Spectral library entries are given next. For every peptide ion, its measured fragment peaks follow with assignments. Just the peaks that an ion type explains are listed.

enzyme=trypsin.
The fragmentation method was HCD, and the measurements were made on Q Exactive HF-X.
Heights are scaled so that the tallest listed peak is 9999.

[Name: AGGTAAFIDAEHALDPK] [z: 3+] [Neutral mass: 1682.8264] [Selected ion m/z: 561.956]
mz=101.073 int=1565 [a2], mz=102.056 int=301 [immonium E], mz=110.073 int=1207 [immonium H], mz=120.083 int=2868 [immonium F], mz=129.068 int=1218 [b2], mz=129.104 int=1913 [y1-H2O], mz=130.088 int=586 [y1-NH3], mz=147.115 int=1846 [y1], mz=158.094 int=380 [a3], mz=186.090 int=887 [b3]
mz=198.090 int=481 [internal GGT-H2O], mz=216.100 int=415 [internal GGT], mz=226.158 int=1267 [y2-H2O], mz=244.169 int=9999 [y2], mz=259.143 int=371 [a4], mz=269.128 int=1373 [b4-H2O], mz=287.139 int=628 [b4], mz=290.155 int=468 [internal AAF], mz=340.166 int=1320 [b5-H2O], mz=358.176 int=386 [b5]
mz=411.203 int=611 [b6-H2O], mz=429.214 int=264 [b6], mz=437.221 int=863 [internal HALD], mz=543.312 int=807 [y5], mz=554.792 int=423 [y10^2], mz=663.842 int=300 [y12^2], mz=680.379 int=323 [y6], mz=699.363 int=323 [y13^2], mz=995.491 int=979 [y9], mz=1108.571 int=315 [y10]
Match confidence: 0.99

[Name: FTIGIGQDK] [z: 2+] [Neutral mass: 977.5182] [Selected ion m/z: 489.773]
mz=120.083 int=9999 [immonium F], mz=129.104 int=6505 [y1-H2O], mz=130.088 int=3242 [y1-NH3], mz=147.115 int=4452 [y1], mz=221.131 int=5571 [a2], mz=231.116 int=2209 [b2-H2O], mz=249.127 int=3268 [b2], mz=262.144 int=976 [y2], mz=344.200 int=728 [b3-H2O], mz=419.236 int=515 [b4]
mz=447.225 int=3842 [y4], mz=560.314 int=1789 [y5], mz=617.333 int=9163 [y6], mz=730.419 int=6515 [y7], mz=831.469 int=1923 [y8]
Match confidence: 0.99

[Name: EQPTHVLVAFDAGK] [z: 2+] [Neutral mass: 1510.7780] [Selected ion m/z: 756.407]
mz=102.057 int=1612 [a1], mz=110.073 int=2170 [immonium H], mz=120.083 int=1552 [immonium F], mz=129.068 int=3557 [internal AG], mz=129.104 int=4902 [y1-H2O], mz=130.088 int=1239 [y1-NH3], mz=147.115 int=3977 [y1], mz=171.115 int=1409 [internal VA], mz=186.126 int=1194 [y2-H2O], mz=199.111 int=1196 [internal PT]
mz=204.137 int=4604 [y2], mz=230.117 int=673 [a2], mz=237.138 int=620 [internal HV], mz=240.101 int=4317 [b2-H2O], mz=241.083 int=1507 [b2-NH3], mz=258.112 int=4586 [b2], mz=275.175 int=7122 [y3], mz=334.144 int=661 [internal AFD], mz=336.172 int=1326 [internal PTH], mz=390.203 int=2238 [y4]
mz=435.241 int=1670 [internal PTHV], mz=528.803 int=3790 [y10^2], mz=537.274 int=1677 [y5], mz=548.329 int=1051 [internal PTHVL], mz=575.261 int=1948 [b5-H2O], mz=579.330 int=965 [y11^2], mz=593.277 int=1198 [b5], mz=608.312 int=3788 [y6], mz=618.845 int=974 [y12-H2O^2], mz=619.348 int=1012 [y12-H2O^2 iso1]
mz=627.854 int=9999 [y12^2], mz=674.335 int=1887 [b6-H2O], mz=682.873 int=649 [y13-H2O^2], mz=683.375 int=1729 [y13-NH3^2], mz=692.345 int=1547 [b6], mz=707.380 int=3110 [y7], mz=747.400 int=6826 [prec-H2O^2], mz=747.902 int=8177 [prec-H2O^2 iso1], mz=787.422 int=1333 [b7-H2O], mz=805.435 int=1030 [b7]
mz=820.466 int=6096 [y8], mz=886.492 int=1031 [b8-H2O], mz=904.497 int=1054 [b8], mz=919.536 int=3809 [y9], mz=975.541 int=676 [b9], mz=1056.596 int=2275 [y10], mz=1157.645 int=1110 [y11], mz=1219.620 int=692 [b11-H2O], mz=1254.702 int=4532 [y12]
Match confidence: 0.99